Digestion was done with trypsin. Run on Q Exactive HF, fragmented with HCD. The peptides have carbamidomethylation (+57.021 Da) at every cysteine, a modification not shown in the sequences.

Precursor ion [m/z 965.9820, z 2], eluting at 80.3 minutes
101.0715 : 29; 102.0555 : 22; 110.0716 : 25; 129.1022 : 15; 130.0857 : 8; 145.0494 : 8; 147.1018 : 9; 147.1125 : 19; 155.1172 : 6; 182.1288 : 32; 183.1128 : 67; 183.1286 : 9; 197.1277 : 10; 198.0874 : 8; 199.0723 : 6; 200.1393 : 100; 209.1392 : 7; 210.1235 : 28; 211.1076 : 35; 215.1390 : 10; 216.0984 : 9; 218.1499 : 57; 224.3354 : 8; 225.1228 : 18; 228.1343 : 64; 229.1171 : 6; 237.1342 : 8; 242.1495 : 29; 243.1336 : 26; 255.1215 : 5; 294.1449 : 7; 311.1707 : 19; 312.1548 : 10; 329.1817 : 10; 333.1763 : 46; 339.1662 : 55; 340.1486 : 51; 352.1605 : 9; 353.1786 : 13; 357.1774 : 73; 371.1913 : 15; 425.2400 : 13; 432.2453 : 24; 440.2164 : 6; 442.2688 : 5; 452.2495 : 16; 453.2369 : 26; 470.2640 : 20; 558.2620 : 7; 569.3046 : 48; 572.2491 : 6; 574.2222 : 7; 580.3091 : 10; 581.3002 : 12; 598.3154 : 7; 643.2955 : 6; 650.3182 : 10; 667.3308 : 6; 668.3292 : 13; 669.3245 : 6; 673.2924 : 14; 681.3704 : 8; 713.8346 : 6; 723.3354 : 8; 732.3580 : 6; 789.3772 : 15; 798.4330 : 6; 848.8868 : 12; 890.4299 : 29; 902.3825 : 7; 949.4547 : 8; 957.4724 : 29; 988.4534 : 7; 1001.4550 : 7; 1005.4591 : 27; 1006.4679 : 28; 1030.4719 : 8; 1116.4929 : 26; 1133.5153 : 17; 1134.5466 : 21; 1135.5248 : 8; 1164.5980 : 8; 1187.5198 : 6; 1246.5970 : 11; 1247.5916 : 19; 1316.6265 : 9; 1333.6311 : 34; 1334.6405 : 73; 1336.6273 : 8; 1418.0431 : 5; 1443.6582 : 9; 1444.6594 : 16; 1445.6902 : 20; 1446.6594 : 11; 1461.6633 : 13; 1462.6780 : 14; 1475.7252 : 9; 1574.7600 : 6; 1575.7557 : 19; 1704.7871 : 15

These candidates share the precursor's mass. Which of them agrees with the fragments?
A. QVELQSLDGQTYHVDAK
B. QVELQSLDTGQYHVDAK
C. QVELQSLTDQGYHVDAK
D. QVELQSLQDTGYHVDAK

Candidate D: QVELQSLQDTGYHVDAK.

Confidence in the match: confident, 99%
Ions assigned:
101.07  a(1)
102.06  E immonium
110.07  H immonium
129.10  y(1)-H2O
130.09  y(1)-NH3
147.11  y(1)
198.09  internal QS-H2O
200.14  a(2)
209.14  internal HV-CO
210.12  b(2)-H2O
211.11  b(2)-NH3
215.14  internal EL-CO
216.10  internal QS
218.15  y(2)
225.12  internal EL-H2O
228.13  b(2)
229.12  internal VE
237.13  internal HV
242.15  internal LQ
243.13  internal EL
329.18  a(3)
333.18  y(3)
339.17  b(3)-H2O
340.15  b(3)-NH3
352.16  internal HVD
353.18  internal ELQ-H2O
357.18  b(3)
371.19  internal ELQ
432.25  y(4)
452.25  b(4)-H2O
453.24  b(4)-NH3
470.26  b(4)
558.26  y(10)-H2O^2
569.30  y(5)
580.31  b(5)-H2O
581.30  b(5)-NH3
598.32  b(5)
667.33  y(12)^2
668.33  b(6)-NH3
732.36  y(6)
789.38  y(7)
798.43  b(7)
848.89  b(15)-NH3^2
890.43  y(8)
957.47  precursor-NH3^2
988.45  y(9)-NH3
1005.46  y(9)
1006.47  y(9)+i
1116.49  y(10)-NH3
1133.52  y(10)
1246.60  y(11)
1316.63  y(12)-NH3
1333.63  y(12)
1443.66  y(13)-H2O
1444.66  y(13)-NH3
1574.76  y(14)